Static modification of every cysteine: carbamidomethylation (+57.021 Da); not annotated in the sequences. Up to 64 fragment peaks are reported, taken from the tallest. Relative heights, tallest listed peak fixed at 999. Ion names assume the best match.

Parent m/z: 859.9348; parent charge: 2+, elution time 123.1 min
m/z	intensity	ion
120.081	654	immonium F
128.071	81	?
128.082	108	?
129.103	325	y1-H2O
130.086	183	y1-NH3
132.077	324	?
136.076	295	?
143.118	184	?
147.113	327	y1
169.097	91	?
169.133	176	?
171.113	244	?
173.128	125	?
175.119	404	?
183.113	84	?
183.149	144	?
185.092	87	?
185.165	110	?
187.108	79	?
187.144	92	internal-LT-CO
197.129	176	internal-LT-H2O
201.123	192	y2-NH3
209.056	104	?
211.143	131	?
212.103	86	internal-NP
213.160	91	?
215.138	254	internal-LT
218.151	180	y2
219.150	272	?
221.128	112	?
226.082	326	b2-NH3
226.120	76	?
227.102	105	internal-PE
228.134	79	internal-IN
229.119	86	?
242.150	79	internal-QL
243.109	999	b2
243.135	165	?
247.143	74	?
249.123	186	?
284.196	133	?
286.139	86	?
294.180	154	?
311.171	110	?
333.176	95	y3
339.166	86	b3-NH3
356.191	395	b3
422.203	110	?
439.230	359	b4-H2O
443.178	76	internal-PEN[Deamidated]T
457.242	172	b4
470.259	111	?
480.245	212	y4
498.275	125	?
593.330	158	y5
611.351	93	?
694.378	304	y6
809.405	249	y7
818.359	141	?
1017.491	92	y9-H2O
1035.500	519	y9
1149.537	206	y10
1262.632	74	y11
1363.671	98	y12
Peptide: NQLTINPEN[Deamidated]TIFDAK
Estimated probability: 0.99
Other possibilities: -
Formula: C75H119N19O27 | Mass error: +1.6 ppm | Backbone bonds with an ion: 12 of 14

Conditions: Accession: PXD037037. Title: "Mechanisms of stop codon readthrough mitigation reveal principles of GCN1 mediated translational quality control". Species listed for the study: Caenorhabditis elegans and Homo sapiens. The digesting enzyme was trypsin. Recorded with HCD fragmentation (instrument: Q Exactive HF).